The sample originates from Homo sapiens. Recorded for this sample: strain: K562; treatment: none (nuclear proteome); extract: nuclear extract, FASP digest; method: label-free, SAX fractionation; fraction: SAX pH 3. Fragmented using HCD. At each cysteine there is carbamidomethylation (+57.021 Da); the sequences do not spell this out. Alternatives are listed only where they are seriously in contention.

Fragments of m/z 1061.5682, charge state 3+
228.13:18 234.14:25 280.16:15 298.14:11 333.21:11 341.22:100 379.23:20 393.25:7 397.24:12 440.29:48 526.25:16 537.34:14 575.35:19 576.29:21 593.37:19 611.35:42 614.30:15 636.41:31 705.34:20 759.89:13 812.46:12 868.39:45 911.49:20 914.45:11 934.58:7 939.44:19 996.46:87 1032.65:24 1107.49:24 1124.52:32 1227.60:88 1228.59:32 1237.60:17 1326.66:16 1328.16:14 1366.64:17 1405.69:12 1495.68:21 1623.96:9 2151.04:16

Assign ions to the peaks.
y2 +SK = 234.14; y3 +V = 333.21; y5 +NE = 576.29; y6 +E = 705.34; y7 +Y = 868.39; y8 +A = 939.44; y9 +G = 996.46; y10 +Q = 1124.52; y11 +L = 1237.60; y12 +E = 1366.64; y13 +E = 1495.68; y20 = 2151.04; b3 +LVQ = 341.22; b4 +V = 440.29; b5 +P = 537.34; b6 +V = 636.41; b10 = 1032.65; y10-NH3 = 1107.49; internal-VQ = 228.13; internal-VPVP = 393.25; internal-VPVT = 397.24; internal-PVPVTV = 593.37

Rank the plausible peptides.
LVQVPVPVTVPVATTSVEELQGAYENEVSK (secure)

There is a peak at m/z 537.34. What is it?
That peak, m/z 537.34, is b5: the first 5 residues (LVQVP), charge 1+.

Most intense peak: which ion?
Peak m/z 341.22 -> b3: the first 3 residues (LVQ), charge 1+.